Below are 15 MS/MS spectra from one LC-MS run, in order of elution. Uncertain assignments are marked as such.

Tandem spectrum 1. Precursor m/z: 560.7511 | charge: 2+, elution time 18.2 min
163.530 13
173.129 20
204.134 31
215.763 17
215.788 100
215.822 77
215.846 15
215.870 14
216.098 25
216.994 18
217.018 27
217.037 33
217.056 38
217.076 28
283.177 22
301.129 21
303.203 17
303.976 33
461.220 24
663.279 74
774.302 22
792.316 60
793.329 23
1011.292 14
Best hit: AGSLESDGC(cam)PK, probable
Assigned peaks: 216.098 is b3+; 461.220 is y4+; 663.279 is y6+; 774.302 is y7-H2O+; 792.316 is y7+

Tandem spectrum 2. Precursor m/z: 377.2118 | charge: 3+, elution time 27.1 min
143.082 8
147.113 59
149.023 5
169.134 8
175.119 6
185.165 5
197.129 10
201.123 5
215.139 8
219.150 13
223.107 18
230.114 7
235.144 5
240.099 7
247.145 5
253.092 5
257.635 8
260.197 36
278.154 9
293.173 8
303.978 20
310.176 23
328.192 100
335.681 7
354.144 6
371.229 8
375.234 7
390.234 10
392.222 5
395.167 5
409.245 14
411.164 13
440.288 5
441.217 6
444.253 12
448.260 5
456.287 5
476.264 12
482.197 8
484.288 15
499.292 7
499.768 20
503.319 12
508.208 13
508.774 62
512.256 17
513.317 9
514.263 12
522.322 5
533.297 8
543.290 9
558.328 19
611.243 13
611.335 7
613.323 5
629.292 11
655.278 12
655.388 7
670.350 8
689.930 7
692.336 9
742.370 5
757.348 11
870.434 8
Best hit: LERDVEQLK, secure
Assigned peaks: 147.113 is y1+; 215.139 is a2+; 257.635 is b4++; 260.197 is y2+; 371.229 is y3-NH3+; 444.253 is y7++; 499.292 is y4-H2O+; 499.768 is y8-H2O++; 508.774 is y8++; 514.263 is b4+; 742.370 is b6+; 870.434 is b7+
Likely interfering peptide: TDHGAEIVYK (3+), giving 310.176 is y2+; 354.144 is b3+; 409.245 is y3+; 411.164 is b4+; 482.197 is b5+; 611.243 is b6+

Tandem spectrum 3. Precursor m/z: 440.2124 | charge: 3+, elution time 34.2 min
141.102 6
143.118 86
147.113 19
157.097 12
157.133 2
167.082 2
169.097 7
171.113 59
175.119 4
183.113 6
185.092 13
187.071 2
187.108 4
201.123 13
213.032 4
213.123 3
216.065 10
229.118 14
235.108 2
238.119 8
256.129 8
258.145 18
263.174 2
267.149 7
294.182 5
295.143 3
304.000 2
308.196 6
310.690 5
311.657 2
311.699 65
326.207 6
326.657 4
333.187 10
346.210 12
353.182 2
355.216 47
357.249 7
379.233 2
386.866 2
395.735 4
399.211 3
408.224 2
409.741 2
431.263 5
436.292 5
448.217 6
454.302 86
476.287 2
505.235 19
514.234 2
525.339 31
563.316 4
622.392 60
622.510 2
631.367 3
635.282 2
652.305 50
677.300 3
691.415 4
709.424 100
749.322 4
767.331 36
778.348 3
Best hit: C(cam)PAVLTYDHSR, probable
Assigned peaks: 175.119 is y1+; 386.866 is y10+++; 399.211 is y3+; 514.234 is y4+; 677.300 is y5+; 778.348 is y6+
Likely interfering peptide: IDFGDSAR (2+), giving 229.118 is b2+; 333.187 is y3+; 448.217 is y4+; 505.235 is y5+; 652.305 is y6+; 767.331 is y7+

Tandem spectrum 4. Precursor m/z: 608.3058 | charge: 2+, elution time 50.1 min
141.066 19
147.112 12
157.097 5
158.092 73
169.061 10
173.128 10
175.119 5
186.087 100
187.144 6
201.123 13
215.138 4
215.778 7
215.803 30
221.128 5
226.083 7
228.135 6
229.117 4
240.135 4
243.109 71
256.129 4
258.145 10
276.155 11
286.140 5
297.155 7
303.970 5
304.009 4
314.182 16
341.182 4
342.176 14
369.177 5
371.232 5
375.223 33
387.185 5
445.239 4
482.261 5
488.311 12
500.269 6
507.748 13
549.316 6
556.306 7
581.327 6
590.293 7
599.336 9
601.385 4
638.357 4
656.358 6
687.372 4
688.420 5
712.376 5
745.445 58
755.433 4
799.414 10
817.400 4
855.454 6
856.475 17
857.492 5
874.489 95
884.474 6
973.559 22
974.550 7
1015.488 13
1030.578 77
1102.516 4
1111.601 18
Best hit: LSSESYGFVAR, probable
Assigned peaks: 158.092 is y1-NH3+; 173.128 is a2+; 175.119 is y1+; 201.123 is b2+; 549.316 is y5+; 712.376 is y6+; 799.414 is y7+; 1015.488 is y9+; 1102.516 is y10+
Likely interfering peptide: NAGVEGSLIVEK (2+), giving 147.112 is y1+; 186.087 is b2+; 243.109 is b3+; 276.155 is y2+; 342.176 is b4+; 375.223 is y3+; 488.311 is y4+; 745.445 is y7+; 874.489 is y8+; 973.559 is y9+; 1030.578 is y10+

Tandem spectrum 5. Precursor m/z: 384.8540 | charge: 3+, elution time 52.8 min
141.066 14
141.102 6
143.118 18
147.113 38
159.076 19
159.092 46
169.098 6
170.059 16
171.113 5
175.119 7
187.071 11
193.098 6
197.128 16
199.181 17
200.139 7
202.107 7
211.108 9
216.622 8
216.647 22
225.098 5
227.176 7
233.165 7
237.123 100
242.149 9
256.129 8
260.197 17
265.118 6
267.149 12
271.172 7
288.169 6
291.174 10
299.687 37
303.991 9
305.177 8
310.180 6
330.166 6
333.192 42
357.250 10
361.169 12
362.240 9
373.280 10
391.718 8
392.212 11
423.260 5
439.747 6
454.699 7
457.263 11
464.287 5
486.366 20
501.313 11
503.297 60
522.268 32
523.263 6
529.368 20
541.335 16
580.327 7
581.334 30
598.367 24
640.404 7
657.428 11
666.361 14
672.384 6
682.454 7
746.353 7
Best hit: NLWEHYYK, favoured
Assigned peaks: 147.113 is y1+; 159.092 is imm. W; 200.139 is a2+; 211.108 is b2-NH3+; 237.123 is y3++; 310.180 is y2+; 361.169 is y5-H2O++; 454.699 is y6-NH3++

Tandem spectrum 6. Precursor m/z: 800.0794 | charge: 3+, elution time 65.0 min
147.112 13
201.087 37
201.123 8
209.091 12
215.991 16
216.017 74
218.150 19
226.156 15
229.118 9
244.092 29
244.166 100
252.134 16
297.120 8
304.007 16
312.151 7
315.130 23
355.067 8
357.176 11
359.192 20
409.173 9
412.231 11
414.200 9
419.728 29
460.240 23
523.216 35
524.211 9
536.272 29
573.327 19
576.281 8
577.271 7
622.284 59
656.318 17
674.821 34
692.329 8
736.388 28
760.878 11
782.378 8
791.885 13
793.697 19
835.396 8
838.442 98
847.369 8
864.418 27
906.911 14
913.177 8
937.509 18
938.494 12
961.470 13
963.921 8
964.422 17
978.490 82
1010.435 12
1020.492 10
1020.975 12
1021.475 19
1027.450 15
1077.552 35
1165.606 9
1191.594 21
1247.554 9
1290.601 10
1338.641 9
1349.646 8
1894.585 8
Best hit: AGGM(ox)ATTGKETVLDIVPTDIHQK, probable
Assigned peaks: 147.112 is y1+; 412.231 is y3+; 419.728 is y7++; 674.821 is b14++; 838.442 is y7+; 937.509 is y8+; 938.494 is y17-H2O++; 1021.475 is b11+; 1165.606 is y10+

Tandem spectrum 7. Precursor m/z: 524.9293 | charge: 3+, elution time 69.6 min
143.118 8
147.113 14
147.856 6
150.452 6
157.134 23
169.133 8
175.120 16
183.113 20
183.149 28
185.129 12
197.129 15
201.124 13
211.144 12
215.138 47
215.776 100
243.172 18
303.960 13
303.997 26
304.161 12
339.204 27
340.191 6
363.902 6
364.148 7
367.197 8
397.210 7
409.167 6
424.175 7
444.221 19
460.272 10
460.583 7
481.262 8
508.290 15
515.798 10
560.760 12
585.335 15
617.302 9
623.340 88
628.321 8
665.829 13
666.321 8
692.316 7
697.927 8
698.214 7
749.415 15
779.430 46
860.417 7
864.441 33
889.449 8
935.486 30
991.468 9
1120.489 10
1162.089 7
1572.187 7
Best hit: EIPIEGLEFM(ox)GHGK, probable
Assigned peaks: 147.113 is y1+; 215.138 is a2+; 340.191 is b3+; 444.221 is y12+++; 560.760 is y10++; 617.302 is y11++; 628.321 is y6-CH4SO+; 665.829 is y12++; 692.316 is y6+; 991.468 is y9+

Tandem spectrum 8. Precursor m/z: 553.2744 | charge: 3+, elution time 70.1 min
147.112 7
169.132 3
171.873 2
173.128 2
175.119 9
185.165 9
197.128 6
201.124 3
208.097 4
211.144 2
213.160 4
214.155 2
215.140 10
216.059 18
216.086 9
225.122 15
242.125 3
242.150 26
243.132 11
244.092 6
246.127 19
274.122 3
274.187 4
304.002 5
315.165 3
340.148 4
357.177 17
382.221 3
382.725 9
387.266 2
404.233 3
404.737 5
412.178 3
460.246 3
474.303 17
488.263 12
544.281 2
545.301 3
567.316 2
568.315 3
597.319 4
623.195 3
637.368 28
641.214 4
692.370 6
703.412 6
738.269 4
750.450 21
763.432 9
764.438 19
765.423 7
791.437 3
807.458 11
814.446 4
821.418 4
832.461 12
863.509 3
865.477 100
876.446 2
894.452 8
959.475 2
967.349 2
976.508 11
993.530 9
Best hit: SDGHEDPLPLSLSYK, probable
Assigned peaks: 147.112 is y1+; 404.233 is y7++; 597.319 is y5+; 641.214 is b6+; 738.269 is b7+; 807.458 is y7+

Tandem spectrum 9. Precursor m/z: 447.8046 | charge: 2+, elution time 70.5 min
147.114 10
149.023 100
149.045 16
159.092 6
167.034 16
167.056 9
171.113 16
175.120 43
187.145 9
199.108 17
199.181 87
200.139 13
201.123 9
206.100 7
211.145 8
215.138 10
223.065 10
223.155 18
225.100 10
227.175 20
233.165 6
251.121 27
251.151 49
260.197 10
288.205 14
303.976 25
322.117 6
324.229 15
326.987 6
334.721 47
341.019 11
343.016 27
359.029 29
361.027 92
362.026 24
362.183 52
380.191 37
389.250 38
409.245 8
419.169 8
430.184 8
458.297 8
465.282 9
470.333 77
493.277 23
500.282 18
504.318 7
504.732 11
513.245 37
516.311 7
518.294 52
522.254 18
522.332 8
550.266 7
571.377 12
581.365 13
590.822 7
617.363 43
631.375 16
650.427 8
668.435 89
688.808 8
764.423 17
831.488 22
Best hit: LLPTPILK, secure
Assigned peaks: 147.114 is y1+; 199.181 is a2+; 227.175 is b2+; 260.197 is y2+; 324.229 is b3+; 334.721 is y6++; 409.245 is int LPTP; 470.333 is y4+; 504.318 is b5-H2O+; 522.332 is b5+; 571.377 is y5+; 650.427 is y6-H2O+; 668.435 is y6+
Likely interfering peptide: HLEINPDHSIIETLR (4+), giving 175.120 is y1+; 251.151 is b2+; 288.205 is y2+; 380.191 is b3+; 389.250 is y3+; 493.277 is b4+; 518.294 is y4+; 631.375 is y5+; 831.488 is y7+

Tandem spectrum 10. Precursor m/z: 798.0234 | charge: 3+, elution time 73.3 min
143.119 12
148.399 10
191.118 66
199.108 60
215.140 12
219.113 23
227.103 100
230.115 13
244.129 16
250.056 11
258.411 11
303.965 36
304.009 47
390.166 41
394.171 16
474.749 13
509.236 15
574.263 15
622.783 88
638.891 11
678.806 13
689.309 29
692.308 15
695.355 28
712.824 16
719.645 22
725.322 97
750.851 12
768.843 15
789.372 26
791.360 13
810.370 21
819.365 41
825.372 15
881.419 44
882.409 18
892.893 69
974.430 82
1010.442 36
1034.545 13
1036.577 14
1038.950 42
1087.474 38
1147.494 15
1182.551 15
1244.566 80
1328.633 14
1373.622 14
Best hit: AFPEYFTYEPHEADATQGYR, secure
Assigned peaks: 191.118 is a2+; 199.108 is int PE-CO; 219.113 is b2+; 227.103 is int PE; 230.115 is int TQ; 390.166 is int PEY; 574.263 is y10++; 622.783 is y11++; 678.806 is y12-NH3++; 695.355 is y6+; 725.322 is y18+++; 768.843 is y13++; 810.370 is y7+; 819.365 is y14++; 881.419 is y8+; 892.893 is y15++; 974.430 is y16++; 1010.442 is y9+; 1038.950 is y17++; 1087.474 is y18++; 1147.494 is y10+; 1244.566 is y11+; 1373.622 is y12+

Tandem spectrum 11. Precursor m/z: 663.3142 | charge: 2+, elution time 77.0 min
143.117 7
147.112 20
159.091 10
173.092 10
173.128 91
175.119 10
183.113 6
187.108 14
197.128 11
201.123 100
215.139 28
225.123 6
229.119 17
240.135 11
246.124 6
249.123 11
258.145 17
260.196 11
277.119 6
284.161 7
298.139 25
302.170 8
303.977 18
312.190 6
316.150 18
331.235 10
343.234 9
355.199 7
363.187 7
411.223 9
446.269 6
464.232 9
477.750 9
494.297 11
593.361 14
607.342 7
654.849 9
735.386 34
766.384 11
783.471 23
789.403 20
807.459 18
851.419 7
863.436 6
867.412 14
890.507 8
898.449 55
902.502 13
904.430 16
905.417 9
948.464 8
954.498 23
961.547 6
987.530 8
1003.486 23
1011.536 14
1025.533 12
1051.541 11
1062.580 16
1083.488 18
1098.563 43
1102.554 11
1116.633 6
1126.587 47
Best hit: ELSENC(cam)FWLK, probable
Assigned peaks: 147.112 is y1+; 159.091 is imm. W; 215.139 is a2+; 225.123 is b2-H2O+; 260.196 is y2+; 302.170 is a3+; 446.269 is y3+; 867.412 is y6+; 1083.488 is y8+
Likely interfering peptide: DISLYASLTSEK (2+), giving 229.119 is b2+; 316.150 is b3+; 363.187 is y3+; 464.232 is y4+; 735.386 is y7+; 898.449 is y8+; 1011.536 is y9+; 1098.563 is y10+

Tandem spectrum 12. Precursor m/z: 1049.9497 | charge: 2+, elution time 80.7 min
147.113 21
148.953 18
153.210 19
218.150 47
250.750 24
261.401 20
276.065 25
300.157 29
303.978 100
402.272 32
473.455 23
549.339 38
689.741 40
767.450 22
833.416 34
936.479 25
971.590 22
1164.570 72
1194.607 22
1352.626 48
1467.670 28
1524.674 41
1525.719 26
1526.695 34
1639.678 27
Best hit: LADC(cam)DGDGMLDEEEFALAK, secure
Assigned peaks: 147.113 is y1+; 218.150 is y2+; 276.065 is int DC(cam); 300.157 is b3+; 402.272 is y4+; 549.339 is y5+; 936.479 is y8+; 1164.570 is y10+; 1352.626 is y12+; 1467.670 is y13+; 1524.674 is y14+

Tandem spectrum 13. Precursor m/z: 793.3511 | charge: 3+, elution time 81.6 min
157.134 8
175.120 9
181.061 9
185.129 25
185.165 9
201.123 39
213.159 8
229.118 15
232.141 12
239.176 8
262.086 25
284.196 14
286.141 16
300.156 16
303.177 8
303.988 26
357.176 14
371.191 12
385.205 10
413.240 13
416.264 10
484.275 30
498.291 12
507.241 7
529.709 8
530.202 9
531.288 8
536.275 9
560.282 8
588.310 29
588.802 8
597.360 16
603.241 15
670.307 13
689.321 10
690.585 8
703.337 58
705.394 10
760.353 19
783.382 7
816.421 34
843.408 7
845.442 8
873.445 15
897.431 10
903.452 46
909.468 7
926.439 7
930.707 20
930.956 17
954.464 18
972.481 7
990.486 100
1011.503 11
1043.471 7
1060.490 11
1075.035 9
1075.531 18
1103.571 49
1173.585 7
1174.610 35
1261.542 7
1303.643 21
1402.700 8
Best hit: C(cam)HEHYTTEFLYNLYSSEGK, probable
Assigned peaks: 507.241 is y5+; 529.709 is b8++; 603.241 is b9++; 670.307 is y6+; 783.382 is y7+; 897.431 is y8+; 1043.471 is y9-NH3+; 1060.490 is y9+; 1173.585 is y10+; 1303.643 is y11-NH3+
Likely interfering peptide: LAVEALSSLDGDLAGR (2+), giving 175.120 is y1+; 185.129 is b2+; 232.141 is y2+; 284.196 is b3+; 303.177 is y3+; 413.240 is b4+; 416.264 is y4+; 484.275 is b5+; 531.288 is y5+; 588.310 is y6+; 597.360 is b6+; 703.337 is y7+; 816.421 is y8+; 903.452 is y9+; 990.486 is y10+; 1103.571 is y11+; 1174.610 is y12+

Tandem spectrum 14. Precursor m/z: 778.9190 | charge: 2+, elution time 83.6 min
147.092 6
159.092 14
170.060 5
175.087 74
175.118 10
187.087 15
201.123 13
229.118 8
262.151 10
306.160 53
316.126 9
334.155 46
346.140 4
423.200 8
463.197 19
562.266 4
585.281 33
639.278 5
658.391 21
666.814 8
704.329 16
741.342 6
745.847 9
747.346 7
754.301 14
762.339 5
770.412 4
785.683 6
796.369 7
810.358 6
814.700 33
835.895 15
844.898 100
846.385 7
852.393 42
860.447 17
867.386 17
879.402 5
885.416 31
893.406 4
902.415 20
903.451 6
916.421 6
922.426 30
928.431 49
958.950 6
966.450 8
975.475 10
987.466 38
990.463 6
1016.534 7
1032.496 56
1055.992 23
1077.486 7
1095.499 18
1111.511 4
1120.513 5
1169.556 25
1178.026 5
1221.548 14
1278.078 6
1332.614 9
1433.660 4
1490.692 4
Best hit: QELAVLNGVTEDLR, uncertain; alternatively AFSDRSALIRHQR, outside chance
The fragments do not clearly separate these candidates.
Assigned peaks (first sequence): 175.118 is y1+; 770.412 is p-NH3++; 903.451 is y8+; 1016.534 is y9+
Likely interfering peptide: FWEVISDEHGIDPTGTYHGDSDLQLER (4+), giving 334.155 is b2+; 463.197 is b3+; 562.266 is b4+; 658.391 is y5+; 860.447 is y7+; 975.475 is y8+; 1032.496 is y9+; 1169.556 is y10+; 1332.614 is y11+; 1433.660 is y12+; 1490.692 is y13+

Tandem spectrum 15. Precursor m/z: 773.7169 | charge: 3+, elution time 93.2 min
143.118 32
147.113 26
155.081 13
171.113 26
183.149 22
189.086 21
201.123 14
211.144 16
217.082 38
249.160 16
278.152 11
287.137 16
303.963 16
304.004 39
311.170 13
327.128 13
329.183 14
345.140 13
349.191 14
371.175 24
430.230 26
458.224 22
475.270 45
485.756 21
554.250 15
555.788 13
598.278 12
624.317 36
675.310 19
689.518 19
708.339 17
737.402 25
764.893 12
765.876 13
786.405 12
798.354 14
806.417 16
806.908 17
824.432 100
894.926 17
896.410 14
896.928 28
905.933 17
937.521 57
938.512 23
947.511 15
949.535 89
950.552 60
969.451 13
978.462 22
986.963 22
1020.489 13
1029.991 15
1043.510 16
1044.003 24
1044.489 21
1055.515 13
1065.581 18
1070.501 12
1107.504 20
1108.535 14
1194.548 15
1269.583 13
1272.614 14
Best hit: AVTGYTDPYTGQQISLFQAMK, secure
Assigned peaks: 143.118 is a2+; 147.113 is y1+; 171.113 is b2+; 278.152 is y2+; 287.137 is int TGQ; 311.170 is b4-H2O+; 329.183 is b4+; 349.191 is y3+; 624.317 is y5+; 675.310 is int PYTGQQ; 737.402 is y6+; 806.417 is y14++; 824.432 is y7+; 905.933 is y16-NH3++; 937.521 is y8+; 986.963 is y17-H2O++; 1065.581 is y9+

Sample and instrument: organism=Bos taurus. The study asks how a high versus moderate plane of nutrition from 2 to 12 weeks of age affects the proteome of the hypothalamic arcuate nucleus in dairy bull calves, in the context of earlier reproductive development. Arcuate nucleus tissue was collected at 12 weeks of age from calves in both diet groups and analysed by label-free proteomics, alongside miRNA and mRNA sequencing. Recorded for this sample: material: hypothalamic arcuate nucleus. Digestion: trypsin. For these measurements the instrument was Q Exactive HF and fragmentation was done by HCD.